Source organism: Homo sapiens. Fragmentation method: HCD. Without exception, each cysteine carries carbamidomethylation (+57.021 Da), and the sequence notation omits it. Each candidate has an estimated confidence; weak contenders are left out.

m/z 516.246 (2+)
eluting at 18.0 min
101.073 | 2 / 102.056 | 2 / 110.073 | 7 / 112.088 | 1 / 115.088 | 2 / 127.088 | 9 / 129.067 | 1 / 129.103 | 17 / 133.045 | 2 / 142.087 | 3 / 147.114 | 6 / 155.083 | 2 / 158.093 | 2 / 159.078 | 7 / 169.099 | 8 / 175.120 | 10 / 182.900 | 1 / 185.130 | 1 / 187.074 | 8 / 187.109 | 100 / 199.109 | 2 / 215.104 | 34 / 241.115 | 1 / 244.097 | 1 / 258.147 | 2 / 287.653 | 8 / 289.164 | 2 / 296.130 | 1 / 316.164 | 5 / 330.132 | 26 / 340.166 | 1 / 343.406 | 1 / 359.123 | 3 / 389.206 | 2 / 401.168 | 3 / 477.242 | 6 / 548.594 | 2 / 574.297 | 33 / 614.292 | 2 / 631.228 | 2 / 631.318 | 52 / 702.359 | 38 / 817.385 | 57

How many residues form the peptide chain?
10 residues long.

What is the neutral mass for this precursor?
It is 1030.477 Da, since (m/z − 1.00728) × 2 gives that value.

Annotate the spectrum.
ion	m/z
y1+	175.120
y2+	289.164
y4+	477.242
y5+	574.297
y5++	287.653
y6+	631.318
y6++	316.164
y7+	702.359
y8+	817.385
b2+	215.104
b3+	330.132
b4+	401.168
y1-NH3+	158.093
y6-NH3+	614.292
a2+	187.109
internal-AG-CO	101.073
internal-GP-CO	127.088
internal-AG	129.067
internal-GP	155.083
internal-DA-CO	159.078
internal-DA	187.074
Imm-R-NH3	112.088

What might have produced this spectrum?
DVDAGPSTNR
Confidence: 99%

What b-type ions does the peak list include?
b2, b3 and b4.